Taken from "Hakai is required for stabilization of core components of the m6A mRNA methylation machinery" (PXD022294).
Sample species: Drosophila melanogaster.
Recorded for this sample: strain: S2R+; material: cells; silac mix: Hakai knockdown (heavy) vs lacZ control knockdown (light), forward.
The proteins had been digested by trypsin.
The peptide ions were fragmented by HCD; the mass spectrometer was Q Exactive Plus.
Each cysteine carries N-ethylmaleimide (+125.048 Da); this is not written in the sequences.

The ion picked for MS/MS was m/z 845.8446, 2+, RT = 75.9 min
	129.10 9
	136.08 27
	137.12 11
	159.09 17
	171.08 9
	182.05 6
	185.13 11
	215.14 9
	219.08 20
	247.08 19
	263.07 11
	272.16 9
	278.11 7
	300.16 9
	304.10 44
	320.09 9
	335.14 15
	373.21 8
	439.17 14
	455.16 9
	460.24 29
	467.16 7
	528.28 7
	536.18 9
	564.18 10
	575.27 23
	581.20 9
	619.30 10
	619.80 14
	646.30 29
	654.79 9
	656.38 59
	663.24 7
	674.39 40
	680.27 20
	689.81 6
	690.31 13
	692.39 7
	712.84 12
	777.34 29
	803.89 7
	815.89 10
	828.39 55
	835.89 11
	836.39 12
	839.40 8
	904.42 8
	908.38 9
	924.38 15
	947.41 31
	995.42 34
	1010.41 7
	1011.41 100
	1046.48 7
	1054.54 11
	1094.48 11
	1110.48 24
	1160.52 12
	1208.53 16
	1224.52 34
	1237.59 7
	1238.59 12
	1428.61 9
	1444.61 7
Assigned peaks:
y1: 185.13
y2: 272.16
y3: 373.21
y4: 460.24
y5: 575.27
y6: 646.30
y7: 777.34
y8: 924.38
y9: 1011.41
y10: 1110.48
y11: 1224.52
y13: 1444.61
b2: 247.08
b3: 304.10
b4: 467.16
b5: 581.20
b6: 680.27
y9-CH4SO: 947.41
y10-CH4SO: 1046.48
y11-CH4SO: 1160.52
b5-NH3: 564.18
b6-NH3: 663.24
a2: 219.08
a4: 439.17
int. YN: 278.11
int. GYN: 335.14
imm(Y): 136.08
Proposed peptides:
#1 DMGYNVSM(ox)MADSTSR(+10) [98%]
PTMs: oxidation on M8 and a heavy SILAC label on R15
Calculated monoisotopic mass: 1689.6672 Da
Mass error: +4.4 ppm
Intensity explained: 52%
Bonds covered: 13 of 14
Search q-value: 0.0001
Taxon: Drosophila melanogaster
Neutral mass: 1689.675 Da
Order taken from the database: D1-M2